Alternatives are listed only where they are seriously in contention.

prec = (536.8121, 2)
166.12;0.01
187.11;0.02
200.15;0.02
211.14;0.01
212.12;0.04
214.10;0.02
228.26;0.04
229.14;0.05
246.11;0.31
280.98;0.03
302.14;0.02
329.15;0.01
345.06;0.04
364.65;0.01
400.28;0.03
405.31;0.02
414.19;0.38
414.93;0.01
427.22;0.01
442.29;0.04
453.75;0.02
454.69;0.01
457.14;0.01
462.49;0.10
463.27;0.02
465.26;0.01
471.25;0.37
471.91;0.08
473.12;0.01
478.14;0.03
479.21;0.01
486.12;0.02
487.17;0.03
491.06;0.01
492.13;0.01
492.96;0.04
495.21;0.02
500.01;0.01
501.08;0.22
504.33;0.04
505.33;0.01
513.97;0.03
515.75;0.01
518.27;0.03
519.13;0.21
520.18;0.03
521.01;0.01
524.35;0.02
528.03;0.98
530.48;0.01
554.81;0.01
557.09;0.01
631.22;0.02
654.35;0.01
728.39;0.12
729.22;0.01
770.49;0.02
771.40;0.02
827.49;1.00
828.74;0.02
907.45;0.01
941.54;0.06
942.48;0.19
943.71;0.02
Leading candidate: [TMT6plex]-VLDGNVNL (prob. 99%)
Mods: a TMT 6/10/11-plex tag on the N-terminus; Chemical formula: C44[13C]4H82N11[15N]O15; Bonds covered: 4 of 7; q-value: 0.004; From protein: Peroxisomal acyl-coenzyme A oxidase 2 (Acox2, P97562); Position in protein: 109-116; Species: Rattus norvegicus; Residues the ladder does not order: V1-L2, D3-N5
Annotated peaks: 246.11 (y2), 345.06 (y3), 442.29 (b2), 728.39 (b5), 827.49 (b6), 941.54 (b7), 229.14 (y2-17), 414.19 (a2), 528.03 (parent-18^2), 729.22 (b5 M+1)

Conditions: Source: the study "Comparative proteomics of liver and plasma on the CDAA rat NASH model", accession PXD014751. The sample was sourced from Rattus norvegicus. Proteins were cut into peptides with trypsin. The spectra come from Orbitrap Fusion Lumos, and fragmentation was by CID. Expect fragment mass errors of up to 0.5 m/z.